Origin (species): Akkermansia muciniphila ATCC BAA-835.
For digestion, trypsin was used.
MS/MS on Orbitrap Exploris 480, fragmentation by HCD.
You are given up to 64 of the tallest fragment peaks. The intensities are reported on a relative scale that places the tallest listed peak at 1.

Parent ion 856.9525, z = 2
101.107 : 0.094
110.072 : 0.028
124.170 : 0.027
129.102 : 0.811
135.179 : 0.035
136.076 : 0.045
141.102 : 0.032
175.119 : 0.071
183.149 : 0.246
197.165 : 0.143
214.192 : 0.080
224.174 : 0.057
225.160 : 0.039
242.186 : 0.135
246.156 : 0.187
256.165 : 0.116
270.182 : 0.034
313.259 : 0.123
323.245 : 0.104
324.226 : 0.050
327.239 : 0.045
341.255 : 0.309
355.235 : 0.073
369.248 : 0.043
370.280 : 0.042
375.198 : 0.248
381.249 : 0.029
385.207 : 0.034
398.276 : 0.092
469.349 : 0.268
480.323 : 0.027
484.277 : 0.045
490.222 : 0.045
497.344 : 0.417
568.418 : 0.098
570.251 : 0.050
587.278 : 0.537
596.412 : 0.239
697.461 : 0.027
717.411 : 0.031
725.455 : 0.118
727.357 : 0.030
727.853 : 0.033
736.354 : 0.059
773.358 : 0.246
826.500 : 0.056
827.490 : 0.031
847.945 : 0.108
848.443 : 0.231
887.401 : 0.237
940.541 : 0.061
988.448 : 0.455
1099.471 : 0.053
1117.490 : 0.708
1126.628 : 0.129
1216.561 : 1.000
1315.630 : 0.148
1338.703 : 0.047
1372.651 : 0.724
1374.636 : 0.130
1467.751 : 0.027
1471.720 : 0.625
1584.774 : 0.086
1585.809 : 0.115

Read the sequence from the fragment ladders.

The precursor is at m/z 856.9525, its charge is 2+, and its neutral mass is 1711.890 Da.

y series from the C-terminal end, starting value H2O + H+ (19.018):
y1 175.119: +156.101 = R
y2 246.156: +71.037 = A
y3 375.198: +129.042 = E
y4 490.222: +115.024 = D
y5 587.278: +97.056 = P
y6 773.358: +186.080 = W
y7 887.401: +114.043 = N
y8 988.448: +101.047 = T
y9 1117.490: +129.042 = E
y10 1216.561: +99.071 = V
y11 1315.630: +99.069 = V
y12 1372.651: +57.021 = G
y13 1471.720: +99.069 = V
Last y ion to MH+: 241.18 = possibly K + L/I

From a start of one proton (1.007), the b ions read from the N-terminal end:
b2 242.186: +241.179 = possibly K + L/I
b3 341.255: +99.069 = V
b4 398.276: +57.021 = G
b5 497.344: +99.068 = V
b6 596.412: +99.068 = V
b7 725.455: +129.043 = E
b8 826.500: +101.045 = T
b9 940.541: +114.041 = N
b10 1126.628: +186.087 = W
b12 1338.703: +212.075 = possibly D + P
b13 1467.751: +129.048 = E
Last b -> MH+ - H2O (whole peptide): 227.14 = possibly A + R, or L/I + N, or Q + V

That gives [241.179]VGVVETNWPDEAR; these steps do not settle the rest.

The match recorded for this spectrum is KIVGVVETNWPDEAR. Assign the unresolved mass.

- KI: calculated 241.179, observed 241.179
The whole peptide comes to 1711.889 Da, against 1711.890 measured.

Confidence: 0.99
Peaks accounted for: 101.107 a1; 175.119 y1; 214.192 a2; 224.174 b2-H2O; 225.160 b2-NH3; 242.186 b2; 246.156 y2; 256.165 internal VGV; 270.182 internal IVG; 313.259 a3; 323.245 b3-H2O; 324.226 b3-NH3; 341.255 b3; 355.235 internal VGVV; 369.248 internal IVGV; 370.280 a4; 375.198 y3; 381.249 b4-NH3; 385.207 internal GVVE; 398.276 b4; 469.349 a5; 480.323 b5-NH3; 490.222 y4; 497.344 b5; 568.418 a6; 570.251 y5-NH3; 587.278 y5; 596.412 b6; 697.461 a7; 725.455 b7; 727.357 y13-H2O 2+; 727.853 y13-NH3 2+; 773.358 y6; 826.500 b8; 847.945 precursor-H2O 2+; 848.443 precursor-NH3 2+; 887.401 y7; 940.541 b9; 988.448 y8; 1099.471 y9-H2O; 1117.490 y9; 1126.628 b10; 1216.561 y10; 1315.630 y11; 1338.703 b12; 1372.651 y12; 1467.751 b13; 1471.720 y13